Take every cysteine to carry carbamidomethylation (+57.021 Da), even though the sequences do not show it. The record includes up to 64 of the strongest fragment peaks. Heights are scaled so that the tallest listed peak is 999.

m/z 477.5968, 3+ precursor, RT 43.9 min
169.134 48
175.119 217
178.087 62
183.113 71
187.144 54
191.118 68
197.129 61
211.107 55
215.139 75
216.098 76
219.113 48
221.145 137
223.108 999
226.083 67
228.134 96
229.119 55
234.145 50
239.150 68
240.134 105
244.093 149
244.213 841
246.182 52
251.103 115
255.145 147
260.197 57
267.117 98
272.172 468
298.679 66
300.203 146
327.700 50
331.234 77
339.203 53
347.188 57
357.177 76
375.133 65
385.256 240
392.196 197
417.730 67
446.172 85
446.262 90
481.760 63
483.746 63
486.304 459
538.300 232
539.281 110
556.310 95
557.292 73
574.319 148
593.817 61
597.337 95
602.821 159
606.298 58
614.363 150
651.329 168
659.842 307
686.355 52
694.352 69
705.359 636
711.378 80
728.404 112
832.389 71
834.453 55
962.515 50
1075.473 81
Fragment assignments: y1 +R (175.119), y2 +P (272.172), y3 +L (385.256), y4 +T (486.304), y5 +Q (614.363), y6 +N (728.404), b5 (556.310), y2-NH3 (255.145), y5-NH3 (597.337), y5-H2O++ (298.679), y6-NH3 (711.378), b2-H2O (239.150), b2-NH3 (240.134), b3-NH3 (339.203), b5-H2O (538.300), b5-NH3 (539.281), b6-NH3 (686.355)
Top hit: QKVEAFNQTLPR (secure)
Explained intensity: 30% | Cleavages seen: 7 of 11 | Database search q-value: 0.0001 | Neutral mass: 1429.769 Da
Another precursor seems to contribute: SYMQDALK, charge 2, m/z 478.23; its peaks: b2 (251.103), y2 (260.197), y3 (331.234), y4 (446.262), y5 (574.319), y6 (705.359)

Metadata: organism=Entamoeba histolytica HM-1:IMSS. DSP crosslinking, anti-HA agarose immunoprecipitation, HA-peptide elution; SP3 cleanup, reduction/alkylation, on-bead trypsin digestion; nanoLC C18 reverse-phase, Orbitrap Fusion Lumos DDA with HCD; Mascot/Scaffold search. The sample: strain: HM-1:IMSS; material: trophozoites; genotype: empty vector (pEhEx-HA mock); treatment: DSP crosslinking; medium: BIS medium; extract: anti-HA co-immunoprecipitation eluate. Digestion enzyme: trypsin. Tandem mass spectra were obtained on Orbitrap Fusion Lumos.